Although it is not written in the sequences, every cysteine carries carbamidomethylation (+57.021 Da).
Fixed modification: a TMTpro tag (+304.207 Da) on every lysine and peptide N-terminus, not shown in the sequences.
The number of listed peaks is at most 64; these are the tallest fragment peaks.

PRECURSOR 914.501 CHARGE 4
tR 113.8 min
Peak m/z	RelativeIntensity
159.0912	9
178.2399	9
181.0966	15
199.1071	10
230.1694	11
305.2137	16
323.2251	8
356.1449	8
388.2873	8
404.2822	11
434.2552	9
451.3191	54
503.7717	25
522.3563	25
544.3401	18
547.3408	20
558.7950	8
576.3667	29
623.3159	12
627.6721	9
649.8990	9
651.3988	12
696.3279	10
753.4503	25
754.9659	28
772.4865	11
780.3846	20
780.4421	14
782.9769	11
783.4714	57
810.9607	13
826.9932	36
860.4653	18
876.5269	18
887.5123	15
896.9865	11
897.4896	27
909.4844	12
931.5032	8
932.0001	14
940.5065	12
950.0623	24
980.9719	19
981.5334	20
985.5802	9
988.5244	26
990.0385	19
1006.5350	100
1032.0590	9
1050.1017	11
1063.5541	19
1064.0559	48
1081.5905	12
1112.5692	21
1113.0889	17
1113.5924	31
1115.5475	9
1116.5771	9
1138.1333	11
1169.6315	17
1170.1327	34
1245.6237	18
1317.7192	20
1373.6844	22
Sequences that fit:
- VATPVDWKDGDSVM(ox)VLPTIPEEEAK (99%)
Formula: C145[13C]21H267N31[15N]6O51S | Calculated monoisotopic mass: 3653.9684 Da | Explained intensity: 57% | Cleavages seen: 18 of 24 | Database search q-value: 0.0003 | Species: Homo sapiens | Residues whose order the peaks leave open: A2-T3, P4-V5, W7-K8, G10-D11, P17-I19
Fragment matches: y6 at 1006.5350, y1 at 451.3191, b14^2 M+1 at 1064.0559, b16^2 M+1 at 1170.1327, b15^2 M+1 at 1113.5924, b3 at 576.3667, y6-18 at 988.5244, y6^2 at 503.7717, b8^2 at 753.4503, y2 at 522.3563, b13-17^2 at 981.5334, y9 at 1317.7192, b14^2 at 1063.5541, b13^2 at 990.0385, b15^2 at 1113.0889, b16^2 at 1169.6315, tag ion at 305.2137, internal TP-18 at 181.0966, b6 at 887.5123, y14^2 at 932.0001, y4 at 780.4421, b9^2 at 810.9607, y3 at 651.3988, b12^2 at 940.5065, y5 at 909.4844, b5 at 772.4865, b11^2 at 896.9865, b1 at 404.2822, internal TP at 199.1071, W immonium at 159.0912, internal PEE at 356.1449, b12-18^2 at 931.5032

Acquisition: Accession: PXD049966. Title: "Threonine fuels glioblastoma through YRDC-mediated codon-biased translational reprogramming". The sample material stems from Homo sapiens. Conditions of this sample: strain: GSC456; material: glioblastoma stem cells; health: glioblastoma; fraction: 04. Enzyme: trypsin. Mass spectrometer Orbitrap Fusion Lumos, fragmentation HCD.